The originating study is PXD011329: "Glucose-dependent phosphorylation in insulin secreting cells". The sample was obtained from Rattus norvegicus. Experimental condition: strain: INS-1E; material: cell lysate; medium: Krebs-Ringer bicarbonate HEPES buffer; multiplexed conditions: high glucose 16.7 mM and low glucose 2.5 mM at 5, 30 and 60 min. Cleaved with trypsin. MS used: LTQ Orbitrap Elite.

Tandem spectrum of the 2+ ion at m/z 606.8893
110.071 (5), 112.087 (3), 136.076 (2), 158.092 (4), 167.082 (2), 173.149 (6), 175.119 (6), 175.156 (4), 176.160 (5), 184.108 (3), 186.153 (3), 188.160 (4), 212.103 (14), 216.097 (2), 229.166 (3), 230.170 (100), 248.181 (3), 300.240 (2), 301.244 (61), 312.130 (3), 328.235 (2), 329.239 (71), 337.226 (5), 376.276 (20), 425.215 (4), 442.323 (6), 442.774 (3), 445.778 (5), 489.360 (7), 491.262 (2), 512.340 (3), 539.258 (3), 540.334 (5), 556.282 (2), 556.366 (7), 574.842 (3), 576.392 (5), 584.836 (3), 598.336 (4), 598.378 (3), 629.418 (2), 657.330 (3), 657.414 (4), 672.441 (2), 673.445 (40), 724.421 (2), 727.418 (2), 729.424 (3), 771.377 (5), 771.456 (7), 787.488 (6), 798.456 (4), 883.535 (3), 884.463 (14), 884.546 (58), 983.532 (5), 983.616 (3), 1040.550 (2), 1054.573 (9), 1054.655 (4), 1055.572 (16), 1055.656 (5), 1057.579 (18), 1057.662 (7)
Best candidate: [+229.1629]-VPNPSLK[+229.1629]
Chance of being right: 99%
Error: -0.3 ppm
Explained intensity: 65%
Backbone bonds with an ion: 6 of 6
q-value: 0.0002
Order not fixed by the main ion series: none
Fragment annotation:
110.071 5 ?
112.087 3 ?
136.076 2 ?
158.092 4 ?
167.082 2 ?
173.149 6 ?
175.119 6 ?
175.156 4 ?
176.160 5 ?
184.108 3 PN-28 internal
186.153 3 ?
188.160 4 ?
212.103 14 PN internal
216.097 2 ?
229.166 3 ?
230.170 100 whole tag
248.181 3 ?
300.240 2 ?
301.244 61 a1
312.130 3 ?
328.235 2 ?
329.239 71 b1
337.226 5 y4^2
376.276 20 y1
425.215 4 ?
442.323 6 ?
442.774 3 y6^2
445.778 5 ?
489.360 7 y2
491.262 2 ?
512.340 3 a3
539.258 3 ?
540.334 5 b3
556.282 2 ?
556.366 7 ?
574.842 3 ?
576.392 5 y3
584.836 3 ?
598.336 4 ?
598.378 3 prec-17^2
629.418 2 ?
657.330 3 ?
657.414 4 ?
672.441 2 ?
673.445 40 y4
724.421 2 b5
727.418 2 ?
729.424 3 ?
771.377 5 ?
771.456 7 ?
787.488 6 y5
798.456 4 ?
883.535 3 ?
884.463 14 ?
884.546 58 y6
983.532 5 ?
983.616 3 ?
1040.550 2 ?
1054.573 9 ?
1054.655 4 ?
1055.572 16 ?
1055.656 5 ?
1057.579 18 ?
1057.662 7 ?